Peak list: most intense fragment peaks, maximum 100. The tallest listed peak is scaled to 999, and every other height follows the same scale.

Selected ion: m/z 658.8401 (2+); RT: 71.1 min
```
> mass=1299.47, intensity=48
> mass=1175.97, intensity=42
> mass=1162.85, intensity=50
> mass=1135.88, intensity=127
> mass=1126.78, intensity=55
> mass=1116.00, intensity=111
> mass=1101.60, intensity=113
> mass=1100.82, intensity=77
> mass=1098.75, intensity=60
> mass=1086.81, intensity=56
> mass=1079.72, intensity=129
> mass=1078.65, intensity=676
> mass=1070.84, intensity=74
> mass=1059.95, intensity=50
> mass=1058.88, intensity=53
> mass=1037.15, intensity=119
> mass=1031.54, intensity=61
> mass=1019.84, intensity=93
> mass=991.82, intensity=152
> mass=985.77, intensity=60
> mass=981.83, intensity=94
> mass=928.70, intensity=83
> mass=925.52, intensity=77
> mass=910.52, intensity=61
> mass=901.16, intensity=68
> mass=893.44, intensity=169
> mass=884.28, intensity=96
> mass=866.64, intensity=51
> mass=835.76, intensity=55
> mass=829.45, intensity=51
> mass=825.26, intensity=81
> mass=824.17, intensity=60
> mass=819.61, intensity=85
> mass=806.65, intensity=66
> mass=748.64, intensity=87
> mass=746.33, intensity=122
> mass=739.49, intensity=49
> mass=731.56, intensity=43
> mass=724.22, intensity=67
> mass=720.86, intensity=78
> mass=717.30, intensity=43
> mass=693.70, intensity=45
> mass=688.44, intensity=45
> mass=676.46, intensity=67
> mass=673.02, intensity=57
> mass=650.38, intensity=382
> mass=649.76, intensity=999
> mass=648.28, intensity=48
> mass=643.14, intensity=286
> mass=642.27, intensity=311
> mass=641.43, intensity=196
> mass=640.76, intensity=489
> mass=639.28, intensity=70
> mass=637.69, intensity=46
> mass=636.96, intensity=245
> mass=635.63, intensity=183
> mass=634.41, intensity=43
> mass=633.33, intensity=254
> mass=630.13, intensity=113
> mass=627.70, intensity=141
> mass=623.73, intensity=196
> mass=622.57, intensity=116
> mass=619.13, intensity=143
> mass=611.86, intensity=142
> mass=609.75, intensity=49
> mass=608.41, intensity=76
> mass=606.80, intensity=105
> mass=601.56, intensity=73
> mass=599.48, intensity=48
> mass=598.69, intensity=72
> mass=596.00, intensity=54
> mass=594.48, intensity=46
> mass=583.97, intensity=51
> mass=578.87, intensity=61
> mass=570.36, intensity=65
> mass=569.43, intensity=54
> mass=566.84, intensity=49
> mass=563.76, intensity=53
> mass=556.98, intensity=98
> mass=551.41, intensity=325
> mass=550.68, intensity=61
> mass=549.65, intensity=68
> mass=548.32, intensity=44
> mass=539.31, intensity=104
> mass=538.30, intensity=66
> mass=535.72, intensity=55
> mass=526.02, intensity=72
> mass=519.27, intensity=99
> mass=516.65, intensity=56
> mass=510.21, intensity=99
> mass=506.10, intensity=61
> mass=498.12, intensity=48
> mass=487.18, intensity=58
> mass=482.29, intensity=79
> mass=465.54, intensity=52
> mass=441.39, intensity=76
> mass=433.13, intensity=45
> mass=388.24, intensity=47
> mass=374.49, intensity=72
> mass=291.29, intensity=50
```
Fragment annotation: {"prec-H2O(2+)": 649.76, "y9": 1078.65, "y9 iso1": 1079.72, "y6": 748.64, "b8": 928.70, "b8-H2O": 910.52, "b5": 569.43, "b7": 829.45}
Putative IDs:
* THSDQFLVSFK[Label:13C(6)15N(2)] [confident, 99%]
Formula: C54[13C]6H89N13[15N]2O18; Mass error: +0.3 ppm; Matched intensity: 19%; Cleavages seen: 4 of 10; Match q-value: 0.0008

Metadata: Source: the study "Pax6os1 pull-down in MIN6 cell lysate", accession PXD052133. The sample material stems from Mus musculus. Recorded for this sample: strain: MIN6; material: cell lysate; treatment: RNA pull-down; bait: Pax6os1 (heavy) mixed with Slc16a1 3' UTR control (light). The enzyme used for digestion was trypsin. MS/MS on Orbitrap Fusion, fragmentation by CID. MS2 resolution: low (0.5 m/z tolerance).